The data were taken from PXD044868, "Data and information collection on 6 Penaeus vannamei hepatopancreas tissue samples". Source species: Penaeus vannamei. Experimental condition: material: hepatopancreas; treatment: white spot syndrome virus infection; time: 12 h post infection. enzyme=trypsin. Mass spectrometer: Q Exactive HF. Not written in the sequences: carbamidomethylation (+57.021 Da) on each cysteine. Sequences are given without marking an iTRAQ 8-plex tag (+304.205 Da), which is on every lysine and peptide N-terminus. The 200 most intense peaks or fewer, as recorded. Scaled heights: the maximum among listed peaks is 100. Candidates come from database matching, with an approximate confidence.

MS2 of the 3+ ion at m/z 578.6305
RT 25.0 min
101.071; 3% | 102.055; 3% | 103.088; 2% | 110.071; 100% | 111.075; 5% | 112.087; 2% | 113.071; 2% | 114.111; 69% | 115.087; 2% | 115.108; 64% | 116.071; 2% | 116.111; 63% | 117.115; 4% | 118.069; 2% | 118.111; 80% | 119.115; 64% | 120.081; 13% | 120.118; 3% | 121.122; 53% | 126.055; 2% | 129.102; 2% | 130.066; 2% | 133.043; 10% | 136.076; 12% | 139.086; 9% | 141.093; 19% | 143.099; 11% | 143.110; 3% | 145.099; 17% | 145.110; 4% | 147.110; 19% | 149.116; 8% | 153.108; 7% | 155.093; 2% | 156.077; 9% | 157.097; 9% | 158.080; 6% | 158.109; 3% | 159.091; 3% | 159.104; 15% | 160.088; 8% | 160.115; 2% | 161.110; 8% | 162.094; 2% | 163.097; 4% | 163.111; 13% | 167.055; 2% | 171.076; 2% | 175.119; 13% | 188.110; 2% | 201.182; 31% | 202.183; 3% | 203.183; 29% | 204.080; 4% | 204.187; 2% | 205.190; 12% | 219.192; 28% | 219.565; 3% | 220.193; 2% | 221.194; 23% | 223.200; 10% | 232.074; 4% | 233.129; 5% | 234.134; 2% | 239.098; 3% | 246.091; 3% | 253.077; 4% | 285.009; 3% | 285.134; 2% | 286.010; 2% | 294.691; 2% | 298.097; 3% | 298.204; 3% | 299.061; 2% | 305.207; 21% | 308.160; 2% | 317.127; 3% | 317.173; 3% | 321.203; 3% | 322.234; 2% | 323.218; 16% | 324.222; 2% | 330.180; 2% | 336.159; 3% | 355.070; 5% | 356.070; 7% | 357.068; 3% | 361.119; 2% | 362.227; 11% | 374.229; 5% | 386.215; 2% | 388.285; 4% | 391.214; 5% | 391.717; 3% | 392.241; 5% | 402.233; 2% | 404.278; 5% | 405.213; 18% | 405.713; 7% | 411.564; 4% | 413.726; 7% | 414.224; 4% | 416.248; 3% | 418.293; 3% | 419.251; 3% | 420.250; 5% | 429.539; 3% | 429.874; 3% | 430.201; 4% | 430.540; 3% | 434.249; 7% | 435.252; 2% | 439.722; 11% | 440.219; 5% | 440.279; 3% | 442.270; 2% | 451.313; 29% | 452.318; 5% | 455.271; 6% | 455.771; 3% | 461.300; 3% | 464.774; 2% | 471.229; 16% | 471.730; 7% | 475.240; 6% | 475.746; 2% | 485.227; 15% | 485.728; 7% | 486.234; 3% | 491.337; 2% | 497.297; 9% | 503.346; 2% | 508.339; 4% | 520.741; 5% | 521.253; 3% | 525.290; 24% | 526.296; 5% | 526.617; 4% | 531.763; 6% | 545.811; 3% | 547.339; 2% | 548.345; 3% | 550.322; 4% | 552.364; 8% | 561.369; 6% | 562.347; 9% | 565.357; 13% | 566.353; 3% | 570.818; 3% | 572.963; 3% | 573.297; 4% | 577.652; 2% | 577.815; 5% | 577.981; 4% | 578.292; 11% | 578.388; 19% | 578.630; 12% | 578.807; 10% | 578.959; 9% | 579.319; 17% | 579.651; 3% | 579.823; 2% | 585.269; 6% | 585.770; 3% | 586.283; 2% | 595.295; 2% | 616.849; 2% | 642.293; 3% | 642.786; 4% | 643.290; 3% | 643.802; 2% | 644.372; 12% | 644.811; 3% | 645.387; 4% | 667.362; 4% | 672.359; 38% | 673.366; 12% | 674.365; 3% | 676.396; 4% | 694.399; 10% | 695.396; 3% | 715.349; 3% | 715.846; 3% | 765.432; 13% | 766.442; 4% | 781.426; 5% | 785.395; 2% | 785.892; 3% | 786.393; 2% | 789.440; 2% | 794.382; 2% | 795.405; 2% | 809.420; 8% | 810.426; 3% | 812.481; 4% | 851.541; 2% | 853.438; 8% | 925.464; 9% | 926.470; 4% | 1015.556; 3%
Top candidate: GYFHCAENK [0.99]
Modifications: only the fixed ones
Elemental formula: C63[13C]14H116N20[15N]2O21S
Error: -6.9 ppm
Share of listed intensity explained: 51%
Source protein: Uncharacterized protein (C7M84_009719, A0A3R7ML17)
Location: 53-61
Peptide ends: one end was not made by the enzyme
Matched peaks:
102.055: immonium E
110.071: immonium H
111.075: immonium H M+1
114.111: tag reporter
115.108: tag reporter
116.111: tag reporter
117.115: tag reporter
118.111: tag reporter
119.115: tag reporter
120.118: tag reporter
121.122: tag reporter
133.043: immonium C(cam)
136.076: immonium Y
305.207: intact tag
362.227: b1
405.213: b4²⁺
405.713: b4²⁺ M+1
451.313: y1
452.318: y1 M+1
485.227: b5²⁺
485.728: b5²⁺ M+1
486.234: b5²⁺ M+2
497.297: a2
520.741: b6²⁺
525.290: b2
526.296: b2 M+1
531.763: y6²⁺
565.357: y2
578.630: parent³⁺
585.269: b7²⁺
585.770: b7²⁺ M+1
642.293: b8²⁺
644.372: a3
672.359: b3
673.366: b3 M+1
674.365: b3 M+2
676.396: y3-H2O
694.399: y3
765.432: y4
766.442: y4 M+1
781.426: a4
809.420: b4
810.426: b4 M+1
925.464: y5
926.470: y5 M+1